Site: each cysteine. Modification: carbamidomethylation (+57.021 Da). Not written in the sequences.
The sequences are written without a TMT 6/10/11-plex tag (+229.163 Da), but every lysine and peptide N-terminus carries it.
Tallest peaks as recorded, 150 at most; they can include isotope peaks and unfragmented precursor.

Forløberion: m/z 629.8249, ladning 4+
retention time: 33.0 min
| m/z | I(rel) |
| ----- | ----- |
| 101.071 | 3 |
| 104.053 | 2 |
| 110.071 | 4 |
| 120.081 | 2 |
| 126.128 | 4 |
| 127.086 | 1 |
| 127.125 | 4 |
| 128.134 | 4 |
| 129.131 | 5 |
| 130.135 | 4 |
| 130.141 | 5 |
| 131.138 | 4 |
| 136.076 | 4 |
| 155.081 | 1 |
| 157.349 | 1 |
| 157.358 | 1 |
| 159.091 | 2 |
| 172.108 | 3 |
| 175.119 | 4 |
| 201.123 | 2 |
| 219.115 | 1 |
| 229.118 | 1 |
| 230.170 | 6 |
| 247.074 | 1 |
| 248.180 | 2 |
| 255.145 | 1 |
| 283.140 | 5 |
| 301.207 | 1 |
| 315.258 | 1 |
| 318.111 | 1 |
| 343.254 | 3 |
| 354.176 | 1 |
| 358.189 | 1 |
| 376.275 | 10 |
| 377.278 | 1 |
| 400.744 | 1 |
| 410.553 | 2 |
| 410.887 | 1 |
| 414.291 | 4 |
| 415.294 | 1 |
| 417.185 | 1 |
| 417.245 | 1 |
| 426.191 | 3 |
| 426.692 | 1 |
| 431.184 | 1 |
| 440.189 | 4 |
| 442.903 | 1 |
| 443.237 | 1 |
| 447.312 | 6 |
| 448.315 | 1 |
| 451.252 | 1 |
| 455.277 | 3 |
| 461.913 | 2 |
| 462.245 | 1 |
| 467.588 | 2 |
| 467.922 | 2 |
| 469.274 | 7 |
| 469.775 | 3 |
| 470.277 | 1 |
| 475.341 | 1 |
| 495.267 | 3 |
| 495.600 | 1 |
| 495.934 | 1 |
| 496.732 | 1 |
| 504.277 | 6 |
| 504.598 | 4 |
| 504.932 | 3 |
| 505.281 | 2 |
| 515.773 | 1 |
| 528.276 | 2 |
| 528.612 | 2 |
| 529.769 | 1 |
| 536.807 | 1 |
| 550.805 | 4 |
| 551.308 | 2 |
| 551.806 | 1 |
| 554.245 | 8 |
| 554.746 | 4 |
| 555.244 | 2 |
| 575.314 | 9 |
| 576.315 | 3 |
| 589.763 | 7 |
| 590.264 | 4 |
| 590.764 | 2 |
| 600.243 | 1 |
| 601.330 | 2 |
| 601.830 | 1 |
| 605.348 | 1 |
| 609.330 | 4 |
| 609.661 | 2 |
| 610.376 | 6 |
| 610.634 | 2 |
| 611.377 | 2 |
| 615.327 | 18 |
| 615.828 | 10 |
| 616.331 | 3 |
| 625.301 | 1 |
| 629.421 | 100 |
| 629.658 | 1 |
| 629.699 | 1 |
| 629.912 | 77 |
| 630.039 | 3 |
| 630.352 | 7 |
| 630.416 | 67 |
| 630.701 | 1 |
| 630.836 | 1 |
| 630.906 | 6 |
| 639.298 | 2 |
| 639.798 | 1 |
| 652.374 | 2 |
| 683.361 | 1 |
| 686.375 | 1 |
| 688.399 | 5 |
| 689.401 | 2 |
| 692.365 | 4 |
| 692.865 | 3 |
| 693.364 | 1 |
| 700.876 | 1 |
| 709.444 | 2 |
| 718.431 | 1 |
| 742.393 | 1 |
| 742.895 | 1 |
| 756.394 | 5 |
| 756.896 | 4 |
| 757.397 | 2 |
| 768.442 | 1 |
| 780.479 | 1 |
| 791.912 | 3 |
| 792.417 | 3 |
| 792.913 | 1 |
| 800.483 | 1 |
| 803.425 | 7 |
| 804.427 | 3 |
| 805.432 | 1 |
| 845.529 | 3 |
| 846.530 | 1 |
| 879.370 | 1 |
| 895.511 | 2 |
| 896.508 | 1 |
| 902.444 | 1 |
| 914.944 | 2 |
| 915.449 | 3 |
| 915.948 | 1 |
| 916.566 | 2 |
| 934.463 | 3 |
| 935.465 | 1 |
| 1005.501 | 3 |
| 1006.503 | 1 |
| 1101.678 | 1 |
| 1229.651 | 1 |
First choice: RTEALHYEPGQAMDLASLER (99%)
Mods: only the fixed ones; Precursor error: +0.5 ppm; Bonds covered: 15 of 19; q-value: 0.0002; Neutral mass: 2515.270 Da; Stretches of unproven order: R1-A4, L18-E19
Ion assignments: 101.071 = imm Q | 104.053 = imm M | 110.071 = imm H | 126.128 = tag reporter | 127.086 = int PG-CO | 127.125 = tag reporter | 128.134 = tag reporter | 129.131 = tag reporter | 130.135 = tag reporter | 130.141 = tag reporter | 131.138 = tag reporter | 136.076 = imm Y | 155.081 = int PG | 175.119 = y1 | 201.123 = int SL | 229.118 = int DL | 230.170 = cleaved tag | 247.074 = int MD | 283.140 = int PGQ | 318.111 = int AMD | 354.176 = int PGQA | 400.744 = b5^2+ | 410.553 = b8^3+ | 410.887 = b8^3+ iso1 | 417.245 = y3 | 442.903 = b9^3+ | 443.237 = b9^3+ iso1 | 461.913 = b10^3+ | 462.245 = b10^3+ iso1 | 469.274 = b6^2+ | 469.775 = b6^2+ iso1 | 470.277 = b6^2+ iso2 | 504.277 = y4 | 504.598 = b11^3+ | 504.932 = b11^3+ iso1 | 505.281 = y4 iso1 | 528.276 = b12^3+ | 528.612 = b12^3+ iso1 | 550.805 = b7^2+ | 551.308 = b7^2+ iso1 | 551.806 = b7^2+ iso2 | 575.314 = y5 | 576.315 = y5 iso1 | 600.243 = int PGQAMD | 610.634 = y16^3+ | 615.327 = b8^2+ | 615.828 = b8^2+ iso1 | 616.331 = b8^2+ iso2 | 683.361 = b10-H2O^2+ | 688.399 = y6 | 689.401 = y6 iso1 | 692.365 = b10^2+ | 692.865 = b10^2+ iso1 | 693.364 = b10^2+ iso2 | 756.394 = b11^2+ | 756.896 = b11^2+ iso1 | 757.397 = b11^2+ iso2 | 791.912 = b12^2+ | 792.417 = b12^2+ iso1 | 792.913 = b12^2+ iso2 | 800.483 = b5 | 803.425 = y7 | 804.427 = y7 iso1 | 805.432 = y7 iso2 | 914.944 = b14^2+ | 915.449 = b14^2+ iso1 | 915.948 = b14^2+ iso2 | 934.463 = y8 | 935.465 = y8 iso1 | 1005.501 = y9 | 1006.503 = y9 iso1 | 1229.651 = b8

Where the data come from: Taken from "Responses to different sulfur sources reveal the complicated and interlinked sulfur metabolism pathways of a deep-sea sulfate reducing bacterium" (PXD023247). Source species: Oceanidesulfovibrio marinus. The sample: run type: fraction series; strain: CS1; material: cells. Enzymatic digestion was performed using trypsin. Instrument: Q Exactive Plus (fragmentation by HCD).